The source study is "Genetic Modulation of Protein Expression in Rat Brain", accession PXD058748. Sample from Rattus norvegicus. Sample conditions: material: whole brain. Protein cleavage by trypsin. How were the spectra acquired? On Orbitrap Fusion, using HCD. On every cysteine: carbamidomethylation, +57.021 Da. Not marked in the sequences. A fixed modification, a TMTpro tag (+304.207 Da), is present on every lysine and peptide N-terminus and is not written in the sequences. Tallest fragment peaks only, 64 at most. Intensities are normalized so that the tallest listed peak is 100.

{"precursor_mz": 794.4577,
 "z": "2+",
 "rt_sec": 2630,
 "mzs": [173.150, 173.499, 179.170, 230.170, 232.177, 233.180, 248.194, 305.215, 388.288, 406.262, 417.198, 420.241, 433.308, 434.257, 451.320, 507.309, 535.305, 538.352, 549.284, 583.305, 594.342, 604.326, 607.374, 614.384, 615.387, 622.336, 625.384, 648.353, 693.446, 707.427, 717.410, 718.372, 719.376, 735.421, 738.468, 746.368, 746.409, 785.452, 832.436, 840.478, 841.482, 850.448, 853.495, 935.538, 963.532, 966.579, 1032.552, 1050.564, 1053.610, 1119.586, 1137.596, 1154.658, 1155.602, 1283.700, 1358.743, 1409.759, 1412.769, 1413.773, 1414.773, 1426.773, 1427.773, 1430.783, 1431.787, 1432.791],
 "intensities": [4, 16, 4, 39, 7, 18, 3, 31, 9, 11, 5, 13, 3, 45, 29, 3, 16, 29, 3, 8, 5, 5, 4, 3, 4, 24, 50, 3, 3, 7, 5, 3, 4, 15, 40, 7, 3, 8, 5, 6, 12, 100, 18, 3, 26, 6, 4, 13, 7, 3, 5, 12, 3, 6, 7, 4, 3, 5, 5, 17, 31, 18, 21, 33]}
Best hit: ETSLDISSK
How sure: very high, 99%
Elemental formula: C56[13C]14H120N12[15N]4O24
Theoretical neutral mass: 1586.9012 Da
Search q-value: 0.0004
Order not shown by the fragments: none
Fragment matches: {"305.215": "whole tag", "406.262": "a(1)", "417.198": "int TSLD", "433.308": "y(1)-H2O", "434.257": "b(1)", "451.320": "y(1)", "507.309": "a(2)", "535.305": "b(2)", "538.352": "y(2)", "594.342": "a(3)", "604.326": "b(3)-H2O", "607.374": "y(3)-H2O", "622.336": "b(3)", "625.384": "y(3)", "707.427": "a(4)", "717.410": "b(4)-H2O", "735.421": "b(4)", "738.468": "y(4)", "785.452": "p-H2O++", "832.436": "b(5)-H2O", "850.448": "b(5)", "853.495": "y(5)", "935.538": "a(6)", "963.532": "b(6)", "966.579": "y(6)", "1032.552": "b(7)-H2O", "1050.564": "b(7)", "1053.610": "y(7)", "1119.586": "b(8)-H2O", "1137.596": "b(8)", "1154.658": "y(8)"}